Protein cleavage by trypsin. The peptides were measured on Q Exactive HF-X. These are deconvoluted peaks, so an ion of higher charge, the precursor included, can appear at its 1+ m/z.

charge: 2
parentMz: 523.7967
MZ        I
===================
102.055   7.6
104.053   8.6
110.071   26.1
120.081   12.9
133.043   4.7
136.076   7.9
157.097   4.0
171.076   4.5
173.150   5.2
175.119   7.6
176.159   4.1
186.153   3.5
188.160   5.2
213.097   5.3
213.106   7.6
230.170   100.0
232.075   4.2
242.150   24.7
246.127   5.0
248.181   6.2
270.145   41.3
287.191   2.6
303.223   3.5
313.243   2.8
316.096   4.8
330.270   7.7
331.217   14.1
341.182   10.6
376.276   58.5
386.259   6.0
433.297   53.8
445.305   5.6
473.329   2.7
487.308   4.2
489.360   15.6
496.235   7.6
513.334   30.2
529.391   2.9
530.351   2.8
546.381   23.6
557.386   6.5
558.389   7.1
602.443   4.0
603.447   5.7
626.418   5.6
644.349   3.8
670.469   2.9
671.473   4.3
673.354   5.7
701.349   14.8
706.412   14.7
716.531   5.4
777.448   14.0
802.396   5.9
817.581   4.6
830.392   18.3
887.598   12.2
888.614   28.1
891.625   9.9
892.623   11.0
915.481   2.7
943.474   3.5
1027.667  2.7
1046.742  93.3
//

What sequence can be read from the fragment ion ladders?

The neutral mass is 1045.579 Da for the 2+ precursor at m/z 523.7967.

The y ions, taken from the C-terminus, build up from water plus a proton (19.018):
y1 376.276: +357.258 = K(+229.16)
y2 433.297: +57.021 = G
y3 546.381: +113.084 = L/I
y4 706.412: +160.031 = C(+57.02)
y5 777.448: +71.036 = A
Last y -> MH+ (whole peptide): 269.14 = residues left unassigned

Stepping through the b ions from the N-terminus, beginning from a proton (1.007):
b(n) 171.076: +170.069 = residues left unassigned
b(n) 270.145: +99.069 = V
b(n) 341.182: +71.037 = A

These steps get as far as {170.069}VAC(+57.02)LGK(+229.16), leaving the gaps open. I and L are not distinguished.

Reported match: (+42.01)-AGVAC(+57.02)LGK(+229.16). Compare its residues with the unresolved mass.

170.069 = (+42.01)-AG (calculated 170.069)
The peptide's calculated mass is 1045.579 Da.

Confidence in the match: 0.99
Fragment assignments: 376.276 = y1, 433.297 = y2, 546.381 = y3, 706.412 = y4, 777.448 = y5, 171.076 = b2, 270.145 = b3, 341.182 = b4, 242.150 = a3, 133.043 = immonium C(cam), 230.170 = whole tag